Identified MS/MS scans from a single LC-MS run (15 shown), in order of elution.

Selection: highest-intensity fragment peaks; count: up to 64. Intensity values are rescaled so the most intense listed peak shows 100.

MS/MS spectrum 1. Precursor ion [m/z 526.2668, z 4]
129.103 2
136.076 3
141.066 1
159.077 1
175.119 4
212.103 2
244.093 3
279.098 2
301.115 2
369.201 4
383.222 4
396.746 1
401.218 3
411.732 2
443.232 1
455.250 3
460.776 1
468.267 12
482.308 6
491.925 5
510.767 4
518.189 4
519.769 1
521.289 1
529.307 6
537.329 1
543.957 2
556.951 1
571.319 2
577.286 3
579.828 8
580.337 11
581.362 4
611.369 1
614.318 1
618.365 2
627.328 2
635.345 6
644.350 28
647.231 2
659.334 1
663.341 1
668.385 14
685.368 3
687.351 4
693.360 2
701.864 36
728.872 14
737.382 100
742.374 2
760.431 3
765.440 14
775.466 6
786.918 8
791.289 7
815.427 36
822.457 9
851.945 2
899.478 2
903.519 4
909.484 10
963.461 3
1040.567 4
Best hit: GTADGAGVADETHQGPRPPLR
Estimated probability: 0.99
Alternatives: none
Modifications: none; Elemental formula: C87H140N30O31; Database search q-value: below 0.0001
Interpreted peaks: 737.382 [y13^2+] | 815.427 [y15^2+] | 701.864 [y12^2+] | 644.350 [y11^2+] | 728.872 [y13-NH3^2+] | 786.918 [y14^2+] | 579.828 [y10^2+] | 775.466 [y7-NH3] | 529.307 [y9^2+] | 635.345 [y11-H2O^2+] | 482.308 [y4] | 491.925 [y13^3+] | 903.519 [y8-NH3] | 175.119 [y1] | 244.093 [int(ADG)] | 543.957 [y15^3+] | 301.115 [int(DGAG)] | 571.319 [y10-NH3^2+] | 212.103 [b3-H2O] | 141.066 [b2-H2O] | 159.077 [b2] | 460.776 [y8^2+] | 396.746 [y7^2+]

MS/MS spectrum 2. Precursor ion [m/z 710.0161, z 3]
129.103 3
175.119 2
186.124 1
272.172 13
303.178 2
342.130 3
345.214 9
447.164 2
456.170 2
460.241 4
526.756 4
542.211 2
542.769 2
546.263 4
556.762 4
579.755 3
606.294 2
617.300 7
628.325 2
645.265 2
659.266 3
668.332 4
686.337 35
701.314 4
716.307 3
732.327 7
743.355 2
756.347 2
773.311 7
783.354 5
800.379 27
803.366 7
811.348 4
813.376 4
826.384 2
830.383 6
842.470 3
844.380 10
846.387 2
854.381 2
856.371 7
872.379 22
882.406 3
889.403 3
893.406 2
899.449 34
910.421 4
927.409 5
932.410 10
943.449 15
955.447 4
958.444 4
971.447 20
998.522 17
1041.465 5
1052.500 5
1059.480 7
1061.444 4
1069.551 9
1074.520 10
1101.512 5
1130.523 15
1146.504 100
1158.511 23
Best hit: GKPTAGSC[+57.0215]AAGTAVVNPEDPTK
Estimated probability: 0.90
Alternatives: none
Modifications: carbamidomethylation on C8; Elemental formula: C88H146N26O33S; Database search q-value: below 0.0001
Interpreted peaks: 686.337 [y6] | 899.449 [y8] | 800.379 [y7] | 998.522 [y9] | 1130.523 [b13] | 1069.551 [y10] | 345.214 [y3] | 830.383 [b9] | 783.354 [y7-NH3] | 556.762 [b13-H2O^2+] | 460.241 [y4] | 958.444 [b11] | 668.332 [y6-H2O] | 342.130 [int(PED)] | 129.103 [y1-H2O] | 456.170 [int(NPED)] | 606.294 [b14-H2O^2+] | 186.124 [b2]

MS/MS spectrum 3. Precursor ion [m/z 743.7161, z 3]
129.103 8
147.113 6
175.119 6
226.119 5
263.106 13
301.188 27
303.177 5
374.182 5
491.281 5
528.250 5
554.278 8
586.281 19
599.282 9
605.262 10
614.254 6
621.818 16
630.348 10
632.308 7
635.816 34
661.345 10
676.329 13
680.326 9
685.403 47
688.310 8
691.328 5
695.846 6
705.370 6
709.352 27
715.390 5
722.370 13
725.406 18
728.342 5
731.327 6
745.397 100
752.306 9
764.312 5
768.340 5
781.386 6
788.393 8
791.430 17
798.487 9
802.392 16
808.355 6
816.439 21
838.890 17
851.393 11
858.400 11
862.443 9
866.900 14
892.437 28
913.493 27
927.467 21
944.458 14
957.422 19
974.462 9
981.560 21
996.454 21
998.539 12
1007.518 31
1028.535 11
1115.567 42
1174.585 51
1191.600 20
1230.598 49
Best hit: LRDVTHSTM[+15.9949]NVFWEPVPGK
Estimated probability: 0.90
Alternatives: none
Modifications: oxidation on M9; Elemental formula: C100H153N27O29S; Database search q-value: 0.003
Interpreted peaks: 635.816 [b11^2+] | 301.188 [y3] | 709.352 [b12^2+] | 586.281 [b10^2+] | 802.392 [b13^2+] | 858.400 [b14-NH3^2+] | 129.103 [y1-H2O] | 147.113 [y1] | 705.370 [b6-NH3]

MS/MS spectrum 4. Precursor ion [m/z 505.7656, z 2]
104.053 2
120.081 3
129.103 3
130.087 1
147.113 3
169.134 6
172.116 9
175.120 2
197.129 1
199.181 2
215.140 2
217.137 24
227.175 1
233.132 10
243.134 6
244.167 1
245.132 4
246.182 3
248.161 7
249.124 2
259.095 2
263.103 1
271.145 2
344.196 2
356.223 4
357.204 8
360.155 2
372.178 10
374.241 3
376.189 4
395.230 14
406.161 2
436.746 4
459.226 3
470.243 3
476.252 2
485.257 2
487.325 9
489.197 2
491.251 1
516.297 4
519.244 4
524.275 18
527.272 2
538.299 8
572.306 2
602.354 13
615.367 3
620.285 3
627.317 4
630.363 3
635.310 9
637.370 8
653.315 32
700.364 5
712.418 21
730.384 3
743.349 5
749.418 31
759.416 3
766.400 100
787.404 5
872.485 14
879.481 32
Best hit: MLLEEFTK
Estimated probability: 0.99
Alternatives: none
Modifications: none; Elemental formula: C46H75N9O14S; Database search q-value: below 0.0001
Interpreted peaks: 766.400 [y6] | 879.481 [y7] | 653.315 [y5] | 217.137 [a2] | 524.275 [y4] | 395.230 [y3] | 372.178 [int(LEE)] | 635.310 [y5-H2O] | 248.161 [y2] | 243.134 [int(LE)] | 245.132 [b2] | 519.244 [int(LEEF)] | 129.103 [y1-H2O] | 147.113 [y1] | 120.081 [Imm-F] | 215.140 [int(LE-CO)] | 406.161 [int(EEF)] | 104.053 [Imm-M] | 199.181 [int(LL-CO)] | 259.095 [int(EE)] | 249.124 [int(FT)] | 130.087 [y1-NH3] | 227.175 [int(LL)]

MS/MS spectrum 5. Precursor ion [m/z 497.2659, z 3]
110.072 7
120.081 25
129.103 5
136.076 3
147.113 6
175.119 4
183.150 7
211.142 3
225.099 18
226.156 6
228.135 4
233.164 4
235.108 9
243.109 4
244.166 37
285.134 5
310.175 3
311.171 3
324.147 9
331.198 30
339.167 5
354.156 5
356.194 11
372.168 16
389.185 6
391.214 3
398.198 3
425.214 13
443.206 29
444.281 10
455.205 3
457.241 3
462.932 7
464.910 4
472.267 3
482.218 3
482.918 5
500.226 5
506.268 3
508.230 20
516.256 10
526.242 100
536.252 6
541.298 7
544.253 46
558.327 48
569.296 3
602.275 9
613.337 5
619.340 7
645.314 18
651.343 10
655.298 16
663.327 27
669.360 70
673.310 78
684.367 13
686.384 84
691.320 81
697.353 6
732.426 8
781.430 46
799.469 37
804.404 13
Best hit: HSFATFLQNLSPK
Estimated probability: 0.99
Alternatives: none
Modifications: none; Elemental formula: C69H104N18O19; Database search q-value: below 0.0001
Interpreted peaks: 526.242 [b5-H2O] | 686.384 [y6] | 691.320 [b6] | 673.310 [b6-H2O] | 669.360 [y6-NH3] | 558.327 [y5] | 544.253 [b5] | 799.469 [y7] | 244.166 [y2] | 331.198 [y3] | 443.206 [b4] | 663.327 [a6] | 120.081 [Imm-F] | 225.099 [b2] | 372.168 [b3] | 804.404 [b7] | 356.194 [int(LQN)] | 516.256 [a5] | 444.281 [y4] | 235.108 [int(SF)] | 541.298 [y5-NH3] | 110.072 [Imm-H] | 147.113 [y1] | 226.156 [y2-H2O] | 354.156 [b3-H2O] | 129.103 [y1-H2O] | 243.109 [int(QN)] | 228.135 [int(NL)]

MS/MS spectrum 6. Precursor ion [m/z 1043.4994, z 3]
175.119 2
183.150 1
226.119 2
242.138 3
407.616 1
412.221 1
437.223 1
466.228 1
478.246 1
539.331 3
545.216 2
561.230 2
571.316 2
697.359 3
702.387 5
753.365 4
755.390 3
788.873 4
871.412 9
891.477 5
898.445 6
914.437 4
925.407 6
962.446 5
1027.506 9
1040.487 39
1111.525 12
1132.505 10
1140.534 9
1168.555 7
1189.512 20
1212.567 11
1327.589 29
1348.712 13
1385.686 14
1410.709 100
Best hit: KQVEVDAQQC[+57.0215]M[+15.9949]LEILDTAGTEQFTAMR
Estimated probability: 0.90
Alternatives: none
Modifications: carbamidomethylation on C10 and oxidation on M11; Elemental formula: C130H214N36O47S3; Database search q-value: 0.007
Interpreted peaks: 1040.487 [y9] | 1327.589 [y12] | 1111.525 [y10] | 1212.567 [y11] | 1168.555 [b10-H2O] | 898.445 [y16^2+] | 753.365 [y6] | 175.119 [y1] | 478.246 [y4]

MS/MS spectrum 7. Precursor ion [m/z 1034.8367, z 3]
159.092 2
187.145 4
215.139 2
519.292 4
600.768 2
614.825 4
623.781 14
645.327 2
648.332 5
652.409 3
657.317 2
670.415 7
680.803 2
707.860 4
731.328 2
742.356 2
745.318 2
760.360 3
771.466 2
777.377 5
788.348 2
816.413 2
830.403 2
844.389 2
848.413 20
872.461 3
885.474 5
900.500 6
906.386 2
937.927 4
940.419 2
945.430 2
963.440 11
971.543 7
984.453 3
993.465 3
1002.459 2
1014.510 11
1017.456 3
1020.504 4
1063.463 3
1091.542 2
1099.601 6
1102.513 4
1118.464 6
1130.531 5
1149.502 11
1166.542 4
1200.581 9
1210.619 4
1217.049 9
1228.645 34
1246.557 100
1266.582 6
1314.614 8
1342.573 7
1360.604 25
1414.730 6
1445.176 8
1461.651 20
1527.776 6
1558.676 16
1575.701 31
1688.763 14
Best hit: TILDKVTEAQEWLNTNPDADAEETRDK
Estimated probability: 0.99
Alternatives: none
Modifications: none; Elemental formula: C131H208N36O51; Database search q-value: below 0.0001
Interpreted peaks: 1246.557 [y11] | 1228.645 [b11] | 1575.701 [y14] | 1360.604 [y12] | 1461.651 [y13] | 848.413 [y7] | 1558.676 [y14-NH3] | 623.781 [y11^2+] | 1688.763 [y15] | 1149.502 [y10] | 963.440 [y8] | 1217.049 [y21^2+] | 670.415 [b6] | 971.543 [b9] | 900.500 [b8] | 1414.730 [b12] | 1099.601 [b10] | 1266.582 [y22^2+] | 777.377 [y6] | 648.332 [y5] | 937.927 [y16^2+] | 707.860 [b12^2+] | 519.292 [y4] | 187.145 [a2] | 614.825 [b11^2+] | 1017.456 [y9-NH3] | 652.409 [b6-H2O] | 215.139 [b2] | 159.092 [Imm-W] | 680.803 [y12^2+] | 788.348 [y14^2+] | 945.430 [y8-H2O] | 731.328 [y13^2+] | 771.466 [b7] | 1002.459 [y17^2+] | 830.403 [y7-H2O]

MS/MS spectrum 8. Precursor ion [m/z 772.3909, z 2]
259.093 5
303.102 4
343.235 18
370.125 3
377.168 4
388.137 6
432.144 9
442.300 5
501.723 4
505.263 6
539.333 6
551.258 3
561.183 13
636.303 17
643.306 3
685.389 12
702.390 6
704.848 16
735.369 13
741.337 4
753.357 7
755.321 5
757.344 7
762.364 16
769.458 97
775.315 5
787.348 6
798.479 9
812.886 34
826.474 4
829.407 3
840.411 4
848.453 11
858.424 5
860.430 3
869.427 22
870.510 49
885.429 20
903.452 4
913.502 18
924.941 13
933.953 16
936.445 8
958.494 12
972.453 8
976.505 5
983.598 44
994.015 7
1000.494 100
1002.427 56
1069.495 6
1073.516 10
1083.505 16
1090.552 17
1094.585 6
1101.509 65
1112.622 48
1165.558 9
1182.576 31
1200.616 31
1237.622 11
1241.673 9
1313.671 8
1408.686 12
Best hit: [+42.0106]-MEEELTPEILAAR
Estimated probability: 0.90
Alternatives: none
Modifications: acetylation on the N-terminus; Elemental formula: C66H110N16O24S; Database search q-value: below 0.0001
Interpreted peaks: 769.458 [y7] | 870.510 [y8] | 1112.622 [y10] | 983.598 [y9] | 561.183 [b4] | 432.144 [b3] | 1241.673 [y11] | 388.137 [int(EEE)] | 775.315 [b6] | 303.102 [b2] | 370.125 [int(EEE-H2O)]
Probably mixed in: DKLDGNELDLSLSDLNEVPVK [z=3] - 343.235 [y3] | 442.300 [y4] | 643.306 [b6] | 685.389 [y6] | 798.479 [y7] | 885.429 [b8] | 913.502 [y8]

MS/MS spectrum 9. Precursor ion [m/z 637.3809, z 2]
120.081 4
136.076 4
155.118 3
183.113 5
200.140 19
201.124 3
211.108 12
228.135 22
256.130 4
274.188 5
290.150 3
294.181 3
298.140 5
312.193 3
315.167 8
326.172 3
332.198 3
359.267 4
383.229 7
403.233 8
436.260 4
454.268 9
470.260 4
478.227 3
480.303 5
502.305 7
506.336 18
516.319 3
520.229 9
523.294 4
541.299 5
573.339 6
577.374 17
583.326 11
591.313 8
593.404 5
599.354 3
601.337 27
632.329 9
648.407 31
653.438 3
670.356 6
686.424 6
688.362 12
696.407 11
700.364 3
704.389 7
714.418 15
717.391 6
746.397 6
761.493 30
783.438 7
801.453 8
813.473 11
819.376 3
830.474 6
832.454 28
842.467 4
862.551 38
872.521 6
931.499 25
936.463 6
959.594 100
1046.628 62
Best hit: NLSPTLAAFLVK
Estimated probability: 0.99
Alternatives: none
Modifications: none; Elemental formula: C60H100N14O16; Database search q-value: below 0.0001
Interpreted peaks: 959.594 [y9] | 1046.628 [y10] | 862.551 [y8] | 648.407 [y6] | 761.493 [y7] | 601.337 [int(PTLAAF)] | 228.135 [b2] | 200.140 [a2] | 506.336 [y4] | 577.374 [y5] | 211.108 [b2-NH3] | 454.268 [int(PTLAA)] | 403.233 [int(LAAF)] | 315.167 [b3] | 383.229 [int(PTLA)] | 183.113 [int(LS-H2O)] | 480.303 [y9^2+] | 298.140 [b3-NH3] | 120.081 [Imm-F] | 359.267 [y3] | 201.124 [int(LS)] | 294.181 [int(PTL-H2O)] | 290.150 [int(AAF)] | 312.193 [int(PTL)] | 332.198 [int(AFL)]

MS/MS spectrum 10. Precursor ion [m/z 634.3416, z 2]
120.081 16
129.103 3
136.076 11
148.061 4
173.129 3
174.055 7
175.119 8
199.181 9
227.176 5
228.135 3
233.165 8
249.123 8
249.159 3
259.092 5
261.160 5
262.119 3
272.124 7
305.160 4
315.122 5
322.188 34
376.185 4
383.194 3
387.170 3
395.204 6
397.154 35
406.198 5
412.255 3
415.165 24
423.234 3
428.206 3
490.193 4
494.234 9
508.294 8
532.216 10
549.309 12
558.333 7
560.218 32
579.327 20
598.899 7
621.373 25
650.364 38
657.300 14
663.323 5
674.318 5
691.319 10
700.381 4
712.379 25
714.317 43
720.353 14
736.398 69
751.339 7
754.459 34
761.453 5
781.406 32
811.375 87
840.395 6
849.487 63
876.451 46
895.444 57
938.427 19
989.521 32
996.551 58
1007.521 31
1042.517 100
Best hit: GDVFIDLIGYR
Estimated probability: 0.99
Alternatives: none
Modifications: none; Elemental formula: C59H90N14O17; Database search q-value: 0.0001
Interpreted peaks: 736.398 [y6] | 849.487 [y7] | 996.551 [y8] | 621.373 [y5] | 120.081 [Imm-F] | 136.076 [Imm-Y] | 175.119 [y1] | 508.294 [y4] | 272.124 [b3] | 395.204 [y3] | 376.185 [int(FID)]

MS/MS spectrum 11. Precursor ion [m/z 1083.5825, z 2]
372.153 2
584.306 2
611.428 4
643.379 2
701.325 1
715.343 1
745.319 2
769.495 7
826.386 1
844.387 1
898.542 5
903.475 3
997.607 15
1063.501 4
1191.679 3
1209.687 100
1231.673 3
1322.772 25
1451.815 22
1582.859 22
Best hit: LVDQQMELPDVEGTPLLIR
Estimated probability: 0.90
Alternatives: none
Modifications: none; Elemental formula: C95H160N24O31S; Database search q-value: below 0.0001
Interpreted peaks: 1209.687 [y11] | 1322.772 [y12] | 1582.859 [y14] | 1451.815 [y13] | 997.607 [y9] | 769.495 [y7] | 898.542 [y8] | 611.428 [y5] | 1191.679 [y11-H2O] | 584.306 [b5] | 372.153 [int(DQQ)] | 715.343 [b6] | 826.386 [b7-H2O] | 844.387 [b7]

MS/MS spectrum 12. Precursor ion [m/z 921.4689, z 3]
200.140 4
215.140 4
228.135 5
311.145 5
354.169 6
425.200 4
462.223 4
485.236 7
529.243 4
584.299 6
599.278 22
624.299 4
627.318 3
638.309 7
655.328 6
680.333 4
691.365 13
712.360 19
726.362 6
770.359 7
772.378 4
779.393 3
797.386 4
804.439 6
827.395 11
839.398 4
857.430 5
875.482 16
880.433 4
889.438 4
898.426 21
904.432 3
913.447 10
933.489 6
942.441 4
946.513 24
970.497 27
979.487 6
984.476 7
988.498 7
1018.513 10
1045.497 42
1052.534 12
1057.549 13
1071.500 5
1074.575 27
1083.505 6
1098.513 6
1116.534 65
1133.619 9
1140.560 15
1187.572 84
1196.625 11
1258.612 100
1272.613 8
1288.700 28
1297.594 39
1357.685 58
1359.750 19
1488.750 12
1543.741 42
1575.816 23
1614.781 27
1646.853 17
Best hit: ELEAQAQQFAASEATLQAALSEAEKK
Estimated probability: 0.90
Alternatives: none
Modifications: none; Elemental formula: C118H192N32O44; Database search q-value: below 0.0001
Interpreted peaks: 1187.572 [b11] | 1116.534 [b10] | 1045.497 [b9] | 1288.700 [y12] | 1074.575 [y10] | 946.513 [y9] | 1575.816 [y15] | 898.426 [b8] | 1359.750 [y13] | 1646.853 [y16] | 875.482 [y8] | 691.365 [y6] | 1057.549 [y10-NH3] | 1052.534 [y20-NH3^2+] | 988.498 [y19-NH3^2+] | 770.359 [b7] | 354.169 [b3-H2O] | 804.439 [y7] | 1098.513 [b10-H2O] | 880.433 [b8-H2O] | 215.140 [a2] | 425.200 [b4-H2O] | 624.299 [b6-H2O]

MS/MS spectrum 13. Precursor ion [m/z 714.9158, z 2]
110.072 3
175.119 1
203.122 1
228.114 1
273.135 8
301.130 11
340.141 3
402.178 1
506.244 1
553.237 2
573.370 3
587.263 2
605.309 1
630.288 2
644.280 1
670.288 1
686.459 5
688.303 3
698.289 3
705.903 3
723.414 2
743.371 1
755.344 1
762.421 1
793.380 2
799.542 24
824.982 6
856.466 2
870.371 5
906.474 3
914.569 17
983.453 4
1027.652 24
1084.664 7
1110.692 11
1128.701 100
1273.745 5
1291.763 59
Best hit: HYTLDLLLTALR
Estimated probability: 0.99
Alternatives: none
Modifications: none; Elemental formula: C66H109N17O18; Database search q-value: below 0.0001
Interpreted peaks: 1128.701 [y10] | 1291.763 [y11] | 799.542 [y7] | 1027.652 [y9] | 914.569 [y8] | 301.130 [b2] | 1110.692 [y10-H2O] | 273.135 [a2] | 1273.745 [y11-H2O] | 686.459 [y6] | 573.370 [y5] | 110.072 [Imm-H] | 630.288 [b5] | 856.466 [b7] | 175.119 [y1] | 743.371 [b6] | 402.178 [b3]

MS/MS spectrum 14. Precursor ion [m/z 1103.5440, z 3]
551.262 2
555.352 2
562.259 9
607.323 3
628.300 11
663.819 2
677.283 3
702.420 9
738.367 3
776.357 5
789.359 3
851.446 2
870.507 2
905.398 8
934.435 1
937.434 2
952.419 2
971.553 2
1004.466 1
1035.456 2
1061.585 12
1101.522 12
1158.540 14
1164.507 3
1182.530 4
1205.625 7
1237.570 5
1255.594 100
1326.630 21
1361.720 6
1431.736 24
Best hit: KLEALFPATWGFEYTEVAPGPVEVDGGEGSR
Estimated probability: 0.90
Alternatives: none
Modifications: none; Elemental formula: C151H222N36O48; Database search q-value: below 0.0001
Interpreted peaks: 1255.594 [y13] | 1326.630 [y14] | 1158.540 [y12] | 1101.522 [y11] | 628.300 [y13^2+] | 702.420 [b6] | 562.259 [y6] | 905.398 [y9] | 1361.720 [b12] | 776.357 [y8] | 677.283 [y7] | 555.352 [b5] | 551.262 [y11^2+] | 971.553 [b9] | 663.819 [y14^2+] | 870.507 [b8] | 1004.466 [y10]
Probably mixed in: SAVLSEPVLFLKPSTAYAPEGSPILMPAYTR [z=3] - 607.323 [y5] | 851.446 [y7] | 1061.585 [y9] | 1431.736 [y13]

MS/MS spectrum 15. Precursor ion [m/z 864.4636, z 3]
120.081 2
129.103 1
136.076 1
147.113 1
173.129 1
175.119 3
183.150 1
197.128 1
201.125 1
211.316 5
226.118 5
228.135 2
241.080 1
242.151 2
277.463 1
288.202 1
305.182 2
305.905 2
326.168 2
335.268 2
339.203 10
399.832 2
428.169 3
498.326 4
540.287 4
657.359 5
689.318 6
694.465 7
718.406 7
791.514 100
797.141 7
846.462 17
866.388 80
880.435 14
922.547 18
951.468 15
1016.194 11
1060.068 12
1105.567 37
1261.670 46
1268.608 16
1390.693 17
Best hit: DM[+15.9949]PLDEFSPAVPQLLMPPVPILR
Estimated probability: 0.85
Alternatives: none
Modifications: oxidation on M2; Elemental formula: C119H191N27O33S2; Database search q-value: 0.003
Interpreted peaks: 791.514 [y7] | 922.547 [y8] | 1060.068 [y19^2+] | 339.203 [int(PQL)] | 694.465 [y6] | 175.119 [y1] | 326.168 [int(PLD)] | 120.081 [Imm-F] | 288.202 [y2]

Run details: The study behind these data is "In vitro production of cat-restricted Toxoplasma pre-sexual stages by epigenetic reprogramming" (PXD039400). Species in the dataset: Homo sapiens and Toxoplasma gondii RH. The study tests whether the transcription factors AP2XII-1 and AP2XI-2 repress merozoite genes in Toxoplasma tachyzoites. Human fibroblasts were infected with an RH strain in which both factors carry auxin-inducible degrons. The cells were treated with indole-3-acetic acid for 24, 32 or 48 h or mock-treated, and whole-proteome changes were measured in three biological replicates per condition. Recorded for this sample: strain: RH AP2XII-1 mAID / AP2XI-2 mAID; material: infected human foreskin fibroblast cells; genotype: AP2XII-1 and AP2XI-2 conditional double knockdown (auxin-inducible degron); treatment: indole-3-acetic acid (AP2 depletion); time: 48 h; medium: DMEM with 10% fetal bovine serum. Peptides were generated by digestion with trypsin. The instrument used was Q Exactive HF.